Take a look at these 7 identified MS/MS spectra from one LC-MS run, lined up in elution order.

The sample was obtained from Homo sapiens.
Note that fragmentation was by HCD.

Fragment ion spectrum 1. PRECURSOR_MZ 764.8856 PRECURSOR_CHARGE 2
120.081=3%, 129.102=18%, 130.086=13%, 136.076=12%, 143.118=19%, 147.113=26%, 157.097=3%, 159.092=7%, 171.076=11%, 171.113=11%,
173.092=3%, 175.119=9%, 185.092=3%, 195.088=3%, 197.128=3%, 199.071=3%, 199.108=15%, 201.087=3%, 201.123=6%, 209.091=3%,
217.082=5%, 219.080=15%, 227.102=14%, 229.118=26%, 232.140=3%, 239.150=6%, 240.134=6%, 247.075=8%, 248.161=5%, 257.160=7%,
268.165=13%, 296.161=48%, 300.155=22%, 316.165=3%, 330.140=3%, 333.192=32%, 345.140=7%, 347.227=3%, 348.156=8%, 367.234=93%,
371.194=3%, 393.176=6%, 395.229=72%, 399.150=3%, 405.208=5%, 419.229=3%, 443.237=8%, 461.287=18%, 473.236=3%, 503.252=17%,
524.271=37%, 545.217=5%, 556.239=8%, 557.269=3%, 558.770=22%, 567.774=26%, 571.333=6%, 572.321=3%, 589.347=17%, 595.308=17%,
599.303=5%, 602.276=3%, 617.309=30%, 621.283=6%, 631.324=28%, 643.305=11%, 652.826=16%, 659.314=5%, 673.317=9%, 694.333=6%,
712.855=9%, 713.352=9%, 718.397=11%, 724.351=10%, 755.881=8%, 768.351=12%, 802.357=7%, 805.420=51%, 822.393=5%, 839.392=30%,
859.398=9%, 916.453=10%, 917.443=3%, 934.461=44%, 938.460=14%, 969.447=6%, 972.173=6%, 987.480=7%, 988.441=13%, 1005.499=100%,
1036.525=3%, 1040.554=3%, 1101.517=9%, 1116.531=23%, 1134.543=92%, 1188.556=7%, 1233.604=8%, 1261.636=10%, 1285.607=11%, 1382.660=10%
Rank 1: [-17.0265]-QLAVEAESEQKWK (very strong)
Matched intensity: 72% | Cleavages seen: 10 of 12 | Neutral mass: 1527.757 Da
Fragment ions:
y_1+ 147.113
y_2+ 333.192
y_3+ 461.287
y_4+ 589.347
y_6+ 805.420
y_7+ 934.461
y_8+ 1005.499
y_8++ 503.252
y_9+ 1134.543
y_9++ 567.774
y_10+ 1233.604
y_10++ 617.309
y_11++ 652.826
b_3+ 296.161
b_4+ 395.229
b_5+ 524.271
b_6+ 595.308
b_7+ 724.351
b_12+ 1382.660
y_1-H2O+ 129.102
y_1-NH3+ 130.086
y_2-NH3+ 316.165
y_4-H2O+ 571.333
y_4-NH3+ 572.321
y_7-H2O+ 916.453
y_7-NH3+ 917.443
y_8-H2O+ 987.480
y_9-H2O+ 1116.531
y_9-H2O++ 558.770
a_2+ 197.128
a_3+ 268.165
a_4+ 367.234
precursor-H2O++ 755.881
int AV-CO 143.118
int AV 171.113
int EA-CO 173.092
int ES-H2O 199.071
int EA 201.087
int VE-CO 201.123
int ES 217.082
int VE 229.118
int QK 257.160
int AVE 300.155
int SEQ 345.140
int AVEA 371.194
int QKW 443.237
int SEQK 473.236
immonium W 159.092

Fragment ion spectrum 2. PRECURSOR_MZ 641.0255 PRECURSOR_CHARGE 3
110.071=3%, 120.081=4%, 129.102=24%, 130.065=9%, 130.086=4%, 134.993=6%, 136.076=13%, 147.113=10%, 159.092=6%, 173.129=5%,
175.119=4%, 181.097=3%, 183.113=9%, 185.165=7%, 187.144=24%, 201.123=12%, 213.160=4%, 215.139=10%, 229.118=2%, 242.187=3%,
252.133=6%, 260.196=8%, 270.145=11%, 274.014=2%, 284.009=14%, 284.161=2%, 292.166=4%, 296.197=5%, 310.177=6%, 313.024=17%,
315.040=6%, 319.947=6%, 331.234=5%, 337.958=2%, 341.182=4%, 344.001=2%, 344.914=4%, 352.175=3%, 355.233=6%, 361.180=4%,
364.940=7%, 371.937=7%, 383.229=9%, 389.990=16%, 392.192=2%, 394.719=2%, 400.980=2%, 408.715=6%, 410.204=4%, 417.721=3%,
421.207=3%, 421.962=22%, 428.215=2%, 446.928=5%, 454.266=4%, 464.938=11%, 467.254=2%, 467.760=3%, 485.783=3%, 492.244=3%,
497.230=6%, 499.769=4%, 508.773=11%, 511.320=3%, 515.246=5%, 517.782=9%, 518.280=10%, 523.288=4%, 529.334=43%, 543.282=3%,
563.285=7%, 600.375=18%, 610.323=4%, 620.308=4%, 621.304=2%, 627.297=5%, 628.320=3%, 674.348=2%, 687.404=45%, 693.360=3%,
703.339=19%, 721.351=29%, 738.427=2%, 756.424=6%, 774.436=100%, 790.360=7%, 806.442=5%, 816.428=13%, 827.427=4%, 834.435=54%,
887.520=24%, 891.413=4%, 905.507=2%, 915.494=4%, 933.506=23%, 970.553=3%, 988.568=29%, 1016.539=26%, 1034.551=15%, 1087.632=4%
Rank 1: KYEAAGTLVTLSSAPTAIK (very strong)
Matched intensity: 74% | Cleavages seen: 16 of 18 | Neutral mass: 1920.055 Da
Fragment ions:
y_1+ 147.113
y_2+ 260.196
y_3+ 331.234
y_5+ 529.334
y_6+ 600.375
y_7+ 687.404
y_8+ 774.436
y_9+ 887.520
y_10+ 988.568
y_11+ 1087.632
b_2+ 292.166
b_3+ 421.207
b_4+ 492.244
b_5+ 563.285
b_6+ 620.308
b_7+ 721.351
b_7++ 361.180
b_8+ 834.435
b_8++ 417.721
b_9+ 933.506
b_9++ 467.254
b_10+ 1034.551
b_10++ 517.782
y_1-H2O+ 129.102
y_1-NH3+ 130.086
y_2-H2O+ 242.187
y_5-H2O+ 511.320
y_8-H2O+ 756.424
y_10-H2O+ 970.553
y_10-H2O++ 485.783
y_17-H2O++ 806.442
b_7-H2O+ 703.339
b_7-H2O++ 352.175
b_8-H2O+ 816.428
b_8-H2O++ 408.715
b_9-H2O+ 915.494
b_10-H2O+ 1016.539
b_10-H2O++ 508.773
a_7+ 693.360
a_9+ 905.507
int VT-CO 173.129
int VT-H2O 183.113
int LV-CO 185.165
int TL-CO 187.144
int VT 201.123
int LV 213.160
int TL 215.139
int APT-H2O 252.133
int APT 270.145
int APTA 341.182
int PTAI 383.229
immonium Y 136.076
b_10++ isotope 518.280

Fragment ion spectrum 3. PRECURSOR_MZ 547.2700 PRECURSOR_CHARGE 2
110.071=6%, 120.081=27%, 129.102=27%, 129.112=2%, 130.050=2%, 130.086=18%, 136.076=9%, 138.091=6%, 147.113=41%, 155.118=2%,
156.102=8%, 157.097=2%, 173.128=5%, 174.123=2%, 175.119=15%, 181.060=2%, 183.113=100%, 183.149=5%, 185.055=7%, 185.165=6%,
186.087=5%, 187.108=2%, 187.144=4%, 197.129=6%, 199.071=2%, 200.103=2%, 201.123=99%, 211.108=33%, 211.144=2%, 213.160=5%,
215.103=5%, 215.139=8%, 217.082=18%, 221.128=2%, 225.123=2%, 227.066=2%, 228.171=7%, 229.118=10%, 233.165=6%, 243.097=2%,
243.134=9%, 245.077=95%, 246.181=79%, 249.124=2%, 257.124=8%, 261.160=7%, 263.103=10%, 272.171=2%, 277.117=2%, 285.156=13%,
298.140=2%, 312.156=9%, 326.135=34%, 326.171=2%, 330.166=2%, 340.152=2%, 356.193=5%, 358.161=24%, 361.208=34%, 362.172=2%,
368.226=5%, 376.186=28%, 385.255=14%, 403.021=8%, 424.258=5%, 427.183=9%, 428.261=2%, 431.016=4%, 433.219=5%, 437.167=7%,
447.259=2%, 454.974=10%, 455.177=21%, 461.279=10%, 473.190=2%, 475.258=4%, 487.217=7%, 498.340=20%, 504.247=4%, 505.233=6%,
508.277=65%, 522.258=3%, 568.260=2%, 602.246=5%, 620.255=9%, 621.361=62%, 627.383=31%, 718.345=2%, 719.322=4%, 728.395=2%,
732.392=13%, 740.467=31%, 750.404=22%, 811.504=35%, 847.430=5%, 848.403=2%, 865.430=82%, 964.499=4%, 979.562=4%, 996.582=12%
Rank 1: EVDELFDVK (strong)
Matched intensity: 64% | Cleavages seen: 8 of 8 | Neutral mass: 1092.525 Da
Fragment ions:
y_1+ 147.113
y_2+ 246.181
y_3+ 361.208
y_4+ 508.277
y_5+ 621.361
y_6+ 750.404
y_7+ 865.430
y_7++ 433.219
y_8+ 964.499
b_2+ 229.118
b_4+ 473.190
y_1-H2O+ 129.102
y_1-NH3+ 130.086
y_2-H2O+ 228.171
y_6-H2O+ 732.392
y_7-NH3+ 848.403
b_2-H2O+ 211.108
b_3-H2O+ 326.135
b_4-H2O+ 455.177
b_5-H2O+ 568.260
a_2+ 201.123
int VD-CO 187.108
int VD 215.103
int EL-CO 215.139
int DE-CO 217.082
int EL-H2O 225.123
int DE-H2O 227.066
int LF-CO 233.165
int EL 243.134
int DE 245.077
int LF 261.160
int FD 263.103
int DEL-H2O 340.152
int DEL 358.161
int FDV 362.172
int LFD 376.186
int LFDV 475.258
immonium F 120.081

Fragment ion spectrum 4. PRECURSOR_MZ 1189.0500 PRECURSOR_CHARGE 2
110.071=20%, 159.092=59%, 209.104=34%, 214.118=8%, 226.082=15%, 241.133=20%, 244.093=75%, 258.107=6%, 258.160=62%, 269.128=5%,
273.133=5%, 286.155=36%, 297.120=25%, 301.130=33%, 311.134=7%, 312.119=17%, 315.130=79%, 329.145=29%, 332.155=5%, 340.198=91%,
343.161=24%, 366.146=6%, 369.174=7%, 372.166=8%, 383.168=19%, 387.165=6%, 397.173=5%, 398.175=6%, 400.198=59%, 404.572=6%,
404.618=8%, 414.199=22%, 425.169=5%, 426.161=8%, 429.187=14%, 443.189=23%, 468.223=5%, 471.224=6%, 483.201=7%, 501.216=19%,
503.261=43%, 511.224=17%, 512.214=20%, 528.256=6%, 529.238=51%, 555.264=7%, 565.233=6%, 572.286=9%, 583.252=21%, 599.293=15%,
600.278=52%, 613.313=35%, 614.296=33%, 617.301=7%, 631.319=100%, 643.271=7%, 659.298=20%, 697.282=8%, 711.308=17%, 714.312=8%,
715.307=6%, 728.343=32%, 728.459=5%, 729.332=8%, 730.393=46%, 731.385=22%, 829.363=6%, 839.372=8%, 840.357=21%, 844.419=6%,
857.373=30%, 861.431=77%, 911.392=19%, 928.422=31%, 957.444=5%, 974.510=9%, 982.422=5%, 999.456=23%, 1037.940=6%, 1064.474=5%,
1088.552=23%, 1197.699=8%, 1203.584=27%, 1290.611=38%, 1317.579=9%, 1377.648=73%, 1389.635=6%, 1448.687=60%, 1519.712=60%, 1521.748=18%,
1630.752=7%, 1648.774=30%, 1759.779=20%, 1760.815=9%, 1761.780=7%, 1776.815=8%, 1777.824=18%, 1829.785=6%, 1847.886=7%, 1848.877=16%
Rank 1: WVNEAQEAASSDNIMVQYHAL at M+1 (strong)
Matched intensity: 83% | Cleavages seen: 17 of 20 | Neutral mass: 2376.085 Da (M+1 peak)
Fragment ions:
y_3+ 340.198
y_4+ 503.261
y_5+ 631.319
y_6+ 730.393
y_7+ 861.431
y_8+ 974.510
y_9+ 1088.552
y_10+ 1203.584
y_11+ 1290.611
y_12+ 1377.648
y_13+ 1448.687
y_14+ 1519.712
y_15+ 1648.774
y_16+ 1776.815
y_17+ 1847.886
b_2+ 286.155
b_3+ 400.198
b_4+ 529.238
b_5+ 600.278
b_6+ 728.343
b_7+ 857.373
b_8+ 928.422
b_9+ 999.456
y_5-NH3+ 614.296
y_7-NH3+ 844.419
y_15-H2O+ 1630.752
y_16-NH3+ 1759.779
b_3-NH3+ 383.168
b_4-H2O+ 511.224
b_4-NH3+ 512.214
b_5-NH3+ 583.252
b_6-NH3+ 711.308
b_7-H2O+ 839.372
b_7-NH3+ 840.357
b_8-NH3+ 911.392
b_9-NH3+ 982.422
a_2+ 258.160
a_5+ 572.286
int HA 209.104
int VN 214.118
int NE-H2O 226.082
int NE 244.093
int QE 258.107
int YH-CO 273.133
int NEA-H2O 297.120
int YH 301.130
int EAQ-H2O 311.134
int NEA 315.130
int EAQ 329.145
int VNE 343.161
int YHA 372.166
int VNEA 414.199
int QYH 429.187
int NEAQ 443.189
int VQYH 528.256
immonium H 110.071
immonium W 159.092
y_16+ isotope 1777.824
y_17+ isotope 1848.877

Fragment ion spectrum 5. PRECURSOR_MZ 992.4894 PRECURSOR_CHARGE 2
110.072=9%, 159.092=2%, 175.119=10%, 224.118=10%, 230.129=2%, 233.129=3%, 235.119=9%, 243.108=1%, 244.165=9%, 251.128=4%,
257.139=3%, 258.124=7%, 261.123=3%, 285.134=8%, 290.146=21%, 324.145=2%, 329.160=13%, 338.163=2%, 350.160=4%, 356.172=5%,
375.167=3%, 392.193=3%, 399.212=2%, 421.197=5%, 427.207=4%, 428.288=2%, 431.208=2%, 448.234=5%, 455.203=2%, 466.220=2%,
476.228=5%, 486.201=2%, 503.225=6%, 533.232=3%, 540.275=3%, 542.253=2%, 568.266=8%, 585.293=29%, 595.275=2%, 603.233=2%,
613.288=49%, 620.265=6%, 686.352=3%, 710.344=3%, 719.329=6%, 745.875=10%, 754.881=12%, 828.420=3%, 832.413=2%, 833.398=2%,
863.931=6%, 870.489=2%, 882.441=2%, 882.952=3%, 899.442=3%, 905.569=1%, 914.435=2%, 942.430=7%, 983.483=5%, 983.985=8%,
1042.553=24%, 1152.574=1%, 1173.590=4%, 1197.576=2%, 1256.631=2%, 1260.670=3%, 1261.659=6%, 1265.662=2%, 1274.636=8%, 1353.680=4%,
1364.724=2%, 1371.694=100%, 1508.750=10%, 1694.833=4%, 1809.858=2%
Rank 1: WAAFHPTMPLIVSGADDR (very strong)
Matched intensity: 81% | Cleavages seen: 15 of 17 | Neutral mass: 1982.964 Da
Fragment ions:
y_1+ 175.119
y_2+ 290.146
y_5+ 533.232
y_6+ 620.265
y_7+ 719.329
y_8+ 832.413
y_10+ 1042.553
y_11+ 1173.590
y_12+ 1274.636
y_13+ 1371.694
y_13++ 686.352
y_15++ 828.420
y_16++ 863.931
y_17++ 899.442
b_2+ 258.124
b_3+ 329.160
b_4+ 476.228
b_5+ 613.288
b_6+ 710.344
b_8+ 942.430
b_10+ 1152.574
b_11+ 1265.662
b_12+ 1364.724
b_14+ 1508.750
b_14++ 754.881
b_16+ 1694.833
b_17+ 1809.858
y_6-NH3+ 603.233
y_12-H2O+ 1256.631
y_13-H2O+ 1353.680
b_5-H2O+ 595.275
b_14-H2O++ 745.875
a_2+ 230.129
a_4+ 448.234
a_5+ 585.293
a_8+ 914.435
precursor-H2O++ 983.483
precursor-NH3++ 983.985
int HP 235.119
int FH-CO 257.139
int FH 285.134
int AFH 356.172
int AAFH 427.207
immonium H 110.072
immonium W 159.092

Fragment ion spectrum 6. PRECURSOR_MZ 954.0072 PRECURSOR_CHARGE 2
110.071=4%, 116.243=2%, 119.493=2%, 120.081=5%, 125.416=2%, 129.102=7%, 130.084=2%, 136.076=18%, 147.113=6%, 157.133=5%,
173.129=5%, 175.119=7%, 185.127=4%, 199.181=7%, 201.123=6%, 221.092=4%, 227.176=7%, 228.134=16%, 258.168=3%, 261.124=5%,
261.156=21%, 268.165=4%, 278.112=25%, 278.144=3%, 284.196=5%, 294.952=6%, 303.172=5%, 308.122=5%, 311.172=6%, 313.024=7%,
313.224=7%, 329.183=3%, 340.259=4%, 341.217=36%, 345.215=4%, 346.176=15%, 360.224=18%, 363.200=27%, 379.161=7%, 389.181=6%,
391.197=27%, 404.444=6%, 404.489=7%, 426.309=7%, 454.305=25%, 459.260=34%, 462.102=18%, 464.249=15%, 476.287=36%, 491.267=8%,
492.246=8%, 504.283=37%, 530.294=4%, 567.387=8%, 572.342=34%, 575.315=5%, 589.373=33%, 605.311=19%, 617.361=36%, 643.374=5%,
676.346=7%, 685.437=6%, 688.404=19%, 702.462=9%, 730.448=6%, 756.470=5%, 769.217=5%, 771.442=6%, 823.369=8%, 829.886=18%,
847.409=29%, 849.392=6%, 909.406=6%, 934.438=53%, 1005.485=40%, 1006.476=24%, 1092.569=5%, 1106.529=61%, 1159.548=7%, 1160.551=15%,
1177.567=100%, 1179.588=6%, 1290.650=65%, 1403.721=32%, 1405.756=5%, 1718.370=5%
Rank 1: YGGLLLLATASGNANMVNK (very strong)
Matched intensity: 66% | Cleavages seen: 16 of 18 | Neutral mass: 1906.000 Da
Fragment ions:
y_1+ 147.113
y_2+ 261.156
y_3+ 360.224
y_4+ 491.267
y_5+ 605.311
y_6+ 676.346
y_8+ 847.409
y_9+ 934.438
y_10+ 1005.485
y_11+ 1106.529
y_12+ 1177.567
y_13+ 1290.650
y_14+ 1403.721
b_2+ 221.092
b_3+ 278.112
b_4+ 391.197
b_5+ 504.283
b_6+ 617.361
b_7+ 730.448
y_1-H2O+ 129.102
y_1-NH3+ 130.084
y_12-H2O+ 1159.548
y_12-NH3+ 1160.551
a_4+ 363.200
a_5+ 476.287
a_6+ 589.373
int LA-CO 157.133
int LA 185.127
int LL-CO 199.181
int LL 227.176
int GGL 228.134
int GLL 284.196
int LLL 340.259
int GGLL 341.217
immonium Y 136.076

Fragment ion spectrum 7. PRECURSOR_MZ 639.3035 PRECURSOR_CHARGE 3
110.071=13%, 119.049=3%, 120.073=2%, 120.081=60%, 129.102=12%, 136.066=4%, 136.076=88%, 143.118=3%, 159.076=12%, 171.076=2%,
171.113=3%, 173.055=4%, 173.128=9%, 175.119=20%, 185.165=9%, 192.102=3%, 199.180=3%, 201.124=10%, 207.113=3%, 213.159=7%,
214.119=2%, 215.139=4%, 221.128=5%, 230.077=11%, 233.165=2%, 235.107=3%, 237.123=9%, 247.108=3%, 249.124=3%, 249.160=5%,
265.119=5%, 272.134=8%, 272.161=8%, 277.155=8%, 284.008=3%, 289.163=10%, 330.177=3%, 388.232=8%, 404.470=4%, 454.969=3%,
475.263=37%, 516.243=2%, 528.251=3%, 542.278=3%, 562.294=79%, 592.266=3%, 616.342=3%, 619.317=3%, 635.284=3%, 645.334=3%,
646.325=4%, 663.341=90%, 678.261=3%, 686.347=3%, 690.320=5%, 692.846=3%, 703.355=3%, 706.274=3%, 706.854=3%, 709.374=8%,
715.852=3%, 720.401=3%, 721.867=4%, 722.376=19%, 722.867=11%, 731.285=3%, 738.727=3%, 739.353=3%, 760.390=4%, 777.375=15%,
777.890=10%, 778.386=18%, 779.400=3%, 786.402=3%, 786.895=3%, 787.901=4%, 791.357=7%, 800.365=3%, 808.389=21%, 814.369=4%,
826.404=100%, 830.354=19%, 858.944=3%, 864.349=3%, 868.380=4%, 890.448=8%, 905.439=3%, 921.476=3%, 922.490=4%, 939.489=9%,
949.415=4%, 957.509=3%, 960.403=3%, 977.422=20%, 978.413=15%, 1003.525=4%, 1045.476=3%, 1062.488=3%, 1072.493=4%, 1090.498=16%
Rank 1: [+42.0106]-GLWVGDC[+57.0215]FIYTSSVNR (very strong)
Matched intensity: 62% | Cleavages seen: 9 of 15 | Neutral mass: 1914.889 Da
Fragment ions:
y_1+ 175.119
y_2+ 289.163
y_3+ 388.232
y_4+ 475.263
y_5+ 562.294
y_6+ 663.341
y_7+ 826.404
y_8+ 939.489
b_7+ 830.354
b_8+ 977.422
b_9+ 1090.498
y_2-NH3+ 272.134
y_6-H2O+ 645.334
y_7-H2O+ 808.389
y_8-H2O+ 921.476
b_9-H2O+ 1072.493
int GD 173.055
int VN 214.119
int YT-CO 237.123
int YT-H2O 247.108
int IY-CO 249.160
int YT 265.119
int IY 277.155
immonium F 120.081
immonium Y 136.076